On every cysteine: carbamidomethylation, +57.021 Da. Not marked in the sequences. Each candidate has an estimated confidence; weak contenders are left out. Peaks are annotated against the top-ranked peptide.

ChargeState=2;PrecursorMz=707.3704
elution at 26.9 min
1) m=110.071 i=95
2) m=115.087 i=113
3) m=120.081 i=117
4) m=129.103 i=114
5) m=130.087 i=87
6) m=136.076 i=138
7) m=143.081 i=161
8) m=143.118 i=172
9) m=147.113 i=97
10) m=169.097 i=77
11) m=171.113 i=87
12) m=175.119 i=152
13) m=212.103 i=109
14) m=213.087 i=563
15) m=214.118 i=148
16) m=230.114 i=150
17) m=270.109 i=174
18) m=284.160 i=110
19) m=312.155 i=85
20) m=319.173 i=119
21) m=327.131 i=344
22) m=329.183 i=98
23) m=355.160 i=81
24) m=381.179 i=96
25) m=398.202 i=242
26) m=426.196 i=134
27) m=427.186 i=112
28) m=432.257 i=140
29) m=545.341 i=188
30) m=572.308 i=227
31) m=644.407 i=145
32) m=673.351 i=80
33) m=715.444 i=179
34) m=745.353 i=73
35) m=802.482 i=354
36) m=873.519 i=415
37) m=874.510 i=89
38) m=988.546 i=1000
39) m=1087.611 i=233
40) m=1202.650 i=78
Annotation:
175.12: y1
319.17: y3
432.26: y4
545.34: y5
644.41: y6
715.44: y7
802.48: y8
873.52: y9
988.55: y10
1087.61: y11
1202.65: y12
212.10: b3
327.13: b4
426.20: b5
398.20: a5
143.12: internal-AV-CO
171.11: internal-AV
213.09: internal-PD
230.11: internal-ASA
270.11: internal-GPD
312.16: internal-PDV
329.18: internal-ASAV
427.19: internal-PDVD
Putative peptide: GGPDVDASAVILGSR [0.99]
Modified residues: none | Calculated monoisotopic mass: 1412.7260 Da | Backbone bonds with an ion: 11 of 14 | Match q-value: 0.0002 | Observed mass: 1412.726 Da | Order not fixed by the main ion series: G1-P3, G13-S14

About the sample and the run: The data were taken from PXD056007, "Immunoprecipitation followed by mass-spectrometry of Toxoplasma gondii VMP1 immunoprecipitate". Taxon: Toxoplasma gondii RH. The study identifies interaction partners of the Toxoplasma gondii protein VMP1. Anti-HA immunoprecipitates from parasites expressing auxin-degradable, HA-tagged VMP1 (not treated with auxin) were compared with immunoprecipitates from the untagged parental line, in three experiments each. Recorded for this sample: strain: RH TIR1; material: tachyzoites grown in human foreskin fibroblasts; genotype: VMP1 auxin-inducible degron, HA-tagged; treatment: no auxin (IAA); time: 48 h post-infection; extract: anti-HA immunoprecipitate. Enzyme: trypsin. The fragmentation method was HCD, and the measurements were made on Q Exactive HF.